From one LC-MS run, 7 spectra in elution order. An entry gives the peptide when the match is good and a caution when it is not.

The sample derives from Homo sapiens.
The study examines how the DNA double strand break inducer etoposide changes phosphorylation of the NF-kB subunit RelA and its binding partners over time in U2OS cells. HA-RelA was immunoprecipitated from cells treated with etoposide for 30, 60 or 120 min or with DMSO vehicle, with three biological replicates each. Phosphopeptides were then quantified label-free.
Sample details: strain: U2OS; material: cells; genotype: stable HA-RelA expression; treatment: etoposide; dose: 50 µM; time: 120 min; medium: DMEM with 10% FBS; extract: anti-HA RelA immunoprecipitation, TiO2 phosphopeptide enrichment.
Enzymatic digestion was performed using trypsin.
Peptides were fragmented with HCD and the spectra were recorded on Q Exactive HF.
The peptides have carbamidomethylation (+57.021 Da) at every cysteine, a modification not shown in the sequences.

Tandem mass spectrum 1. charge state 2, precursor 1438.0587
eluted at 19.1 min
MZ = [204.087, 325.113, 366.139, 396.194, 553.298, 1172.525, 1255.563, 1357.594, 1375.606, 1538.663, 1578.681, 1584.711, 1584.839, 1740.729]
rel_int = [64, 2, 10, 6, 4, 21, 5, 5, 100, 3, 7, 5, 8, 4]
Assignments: no assignments
Peptide: no peptide assigned

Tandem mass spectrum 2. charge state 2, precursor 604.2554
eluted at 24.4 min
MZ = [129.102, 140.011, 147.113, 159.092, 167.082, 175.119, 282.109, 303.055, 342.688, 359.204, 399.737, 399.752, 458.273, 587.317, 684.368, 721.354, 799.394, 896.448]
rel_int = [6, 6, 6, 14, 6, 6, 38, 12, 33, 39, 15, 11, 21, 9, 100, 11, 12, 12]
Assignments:
175.119 y(1) +R
359.204 y(3) +PS
458.273 y(4) +V
587.317 y(5) +E
684.368 y(6) +P
342.688 y(6)++
799.394 y(7) +D
896.448 y(8) +P
Peptide: SGS(ph)PDPEVPSR, highly likely; or S(ph)GSPDPEVPSR, less likely
Modifications: phosphorylation on S3
Error: +3.7 ppm
Explained intensity: 65%

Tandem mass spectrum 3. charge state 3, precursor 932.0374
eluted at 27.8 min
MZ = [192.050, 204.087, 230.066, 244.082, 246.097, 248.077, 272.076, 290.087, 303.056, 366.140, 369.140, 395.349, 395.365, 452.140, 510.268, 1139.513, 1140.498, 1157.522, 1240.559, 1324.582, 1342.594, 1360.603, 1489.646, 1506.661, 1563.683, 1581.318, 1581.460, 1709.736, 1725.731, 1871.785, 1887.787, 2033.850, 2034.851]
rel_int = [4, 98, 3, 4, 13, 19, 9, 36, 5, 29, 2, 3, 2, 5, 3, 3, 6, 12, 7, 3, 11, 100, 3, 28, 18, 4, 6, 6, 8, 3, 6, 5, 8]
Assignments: no assignments
Peptide: not identified

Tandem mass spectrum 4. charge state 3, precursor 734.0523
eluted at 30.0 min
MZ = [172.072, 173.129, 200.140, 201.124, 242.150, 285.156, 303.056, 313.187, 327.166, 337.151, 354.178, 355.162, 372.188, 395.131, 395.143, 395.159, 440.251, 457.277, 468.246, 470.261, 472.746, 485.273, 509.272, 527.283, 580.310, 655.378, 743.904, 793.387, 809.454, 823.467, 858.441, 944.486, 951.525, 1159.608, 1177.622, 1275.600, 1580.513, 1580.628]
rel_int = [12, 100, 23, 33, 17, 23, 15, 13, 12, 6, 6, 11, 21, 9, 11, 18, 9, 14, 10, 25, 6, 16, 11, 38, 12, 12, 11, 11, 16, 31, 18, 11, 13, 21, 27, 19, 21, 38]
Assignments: no assignments
Peptide: unassigned

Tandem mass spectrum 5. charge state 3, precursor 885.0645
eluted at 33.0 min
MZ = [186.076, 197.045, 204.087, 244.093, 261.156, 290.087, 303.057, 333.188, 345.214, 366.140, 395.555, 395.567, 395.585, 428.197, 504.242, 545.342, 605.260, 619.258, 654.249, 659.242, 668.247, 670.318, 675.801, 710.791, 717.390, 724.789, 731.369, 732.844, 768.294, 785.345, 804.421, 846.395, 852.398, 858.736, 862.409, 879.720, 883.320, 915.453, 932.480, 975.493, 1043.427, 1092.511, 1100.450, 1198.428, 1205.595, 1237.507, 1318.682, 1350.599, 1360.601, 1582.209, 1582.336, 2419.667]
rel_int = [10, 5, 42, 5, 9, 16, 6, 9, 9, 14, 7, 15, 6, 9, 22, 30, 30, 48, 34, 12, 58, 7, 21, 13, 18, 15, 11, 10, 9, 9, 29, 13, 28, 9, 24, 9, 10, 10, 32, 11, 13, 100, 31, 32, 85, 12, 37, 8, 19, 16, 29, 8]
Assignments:
333.188 y(3) +SAR
545.342 y(5) +VL
717.390 y(7) +GD
804.421 y(8) +S
932.480 y(9) +Q
1092.511 y(10) +C
1205.595 y(11) +I
1318.682 y(12) +L
768.294 b(6)
883.320 b(7) +D
1198.428 b(10) +EEG
668.247 b(11)++ +H
724.789 b(12)++ +L
915.453 y(9)-NH3
670.318 b(6)-H3PO4
785.345 b(7)-H3PO4
1043.427 b(9)-H3PO4
1100.450 b(10)-H3PO4
1237.507 b(11)-H3PO4
619.258 b(11)-H3PO4++
659.242 b(11)-H2O++
1350.599 b(12)-H3PO4
675.801 b(12)-H3PO4++
852.398 prec-H3PO4+++
Peptide: TRS(ph)VEDDEEGHLICQSGDVLSAR, more likely than not; or T(ph)RSVEDDEEGHLICQSGDVLSAR, less likely

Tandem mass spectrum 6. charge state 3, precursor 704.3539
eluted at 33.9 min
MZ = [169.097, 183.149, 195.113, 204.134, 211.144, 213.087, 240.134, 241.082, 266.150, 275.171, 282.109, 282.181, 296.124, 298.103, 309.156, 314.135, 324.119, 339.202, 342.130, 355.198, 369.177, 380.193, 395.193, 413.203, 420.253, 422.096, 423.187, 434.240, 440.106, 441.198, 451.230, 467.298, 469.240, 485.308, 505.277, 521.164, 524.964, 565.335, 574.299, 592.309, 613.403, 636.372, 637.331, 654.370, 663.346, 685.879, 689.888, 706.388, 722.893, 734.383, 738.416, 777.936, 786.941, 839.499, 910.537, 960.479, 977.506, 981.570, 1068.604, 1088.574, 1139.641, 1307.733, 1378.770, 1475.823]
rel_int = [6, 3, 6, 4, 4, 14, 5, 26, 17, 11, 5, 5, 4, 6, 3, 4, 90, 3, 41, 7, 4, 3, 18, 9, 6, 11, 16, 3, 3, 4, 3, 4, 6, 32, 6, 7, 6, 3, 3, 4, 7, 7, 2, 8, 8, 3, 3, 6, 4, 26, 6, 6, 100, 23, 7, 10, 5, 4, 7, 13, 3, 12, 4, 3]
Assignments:
204.134 y(2) +GK
275.171 y(3) +A
485.308 y(5) +PL
613.403 y(6) +K
839.499 y(8) +PE
420.253 y(8)++
910.537 y(9) +A
981.570 y(10) +A
1068.604 y(11) +S
1139.641 y(12) +A
1307.733 y(14) +PA
654.370 y(14)++
1378.770 y(15) +A
689.888 y(15)++
1475.823 y(16) +P
738.416 y(16)++
786.941 y(17)++ +P
440.106 b(3) +(ac)-S(ph)ET
777.936 y(17)-H2O++
241.082 b(2)-H3PO4
342.130 b(3)-H3PO4
422.096 b(3)-H2O
441.198 b(4)-H3PO4
521.164 b(4)-H2O
169.097 internal PA
183.149 internal PL-CO
195.113 internal PP
211.144 internal PL
240.134 internal APA
266.150 internal PPA
282.181 internal PLA
339.202 internal PLAG
355.198 internal PEK
369.177 internal AAPE
434.240 internal PPAPA
469.240 internal PAASAA
505.277 internal PPAPAA
565.335 internal PEKPL
636.372 internal PEKPLA
Peptide: (ac)-S(ph)ETVPPAPAASAAPEKPLAGK, almost certain
Modifications: acetylation on the N-terminus and phosphorylation on S1
Error: +2.4 ppm
Explained intensity: 61%
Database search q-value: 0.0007

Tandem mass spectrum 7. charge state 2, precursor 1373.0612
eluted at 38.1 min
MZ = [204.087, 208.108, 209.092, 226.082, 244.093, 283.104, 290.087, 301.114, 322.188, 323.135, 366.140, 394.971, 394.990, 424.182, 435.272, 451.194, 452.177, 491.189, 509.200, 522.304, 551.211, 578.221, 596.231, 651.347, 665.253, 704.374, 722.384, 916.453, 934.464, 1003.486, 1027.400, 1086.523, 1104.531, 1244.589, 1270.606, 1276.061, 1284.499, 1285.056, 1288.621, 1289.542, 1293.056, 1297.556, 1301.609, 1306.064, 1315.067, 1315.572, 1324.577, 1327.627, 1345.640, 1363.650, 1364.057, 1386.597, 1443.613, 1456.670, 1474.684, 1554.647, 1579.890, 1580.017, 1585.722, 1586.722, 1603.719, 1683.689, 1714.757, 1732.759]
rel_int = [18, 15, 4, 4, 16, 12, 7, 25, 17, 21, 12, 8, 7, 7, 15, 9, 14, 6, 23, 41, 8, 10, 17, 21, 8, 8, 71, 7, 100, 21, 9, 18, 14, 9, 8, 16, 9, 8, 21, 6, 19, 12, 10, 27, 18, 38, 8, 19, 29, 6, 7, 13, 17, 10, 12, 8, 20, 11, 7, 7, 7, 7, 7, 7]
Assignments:
322.188 y(2) +FR
435.272 y(3) +L
522.304 y(4) +S
651.347 y(5) +E
722.384 y(6) +A
934.464 y(8) +PD
1289.542 y(11) +STS(ph)
1386.597 y(12) +P
1443.613 y(13) +G
704.374 y(6)-H2O
916.453 y(8)-H2O
1003.486 y(9)-H3PO4
1104.531 y(10)-H3PO4
1288.621 y(12)-H3PO4
1345.640 y(13)-H3PO4
1474.684 y(14)-H3PO4
1554.647 y(14)-H2O
1603.719 y(15)-H3PO4
1683.689 y(15)-H2O
1732.759 y(16)-H3PO4
208.108 b(2)-H2O
209.092 b(2)-NH3
323.135 b(3)-NH3
451.194 b(4)-H2O
452.177 b(4)-NH3
509.200 b(5)-NH3
596.231 b(6)-NH3
1027.400 b(10)-NH3
1284.499 b(12)-H2O
1364.057 prec-H2O++
226.082 internal NE-H2O
244.093 internal NE
283.104 internal NEG-H2O
301.114 internal NEG
Peptide: QPNEGSSSQEEEGPSTS(ph)PDAESLFR, almost certain
Modifications: phosphorylation on S17
Error: -0.3 ppm
Explained intensity: 63%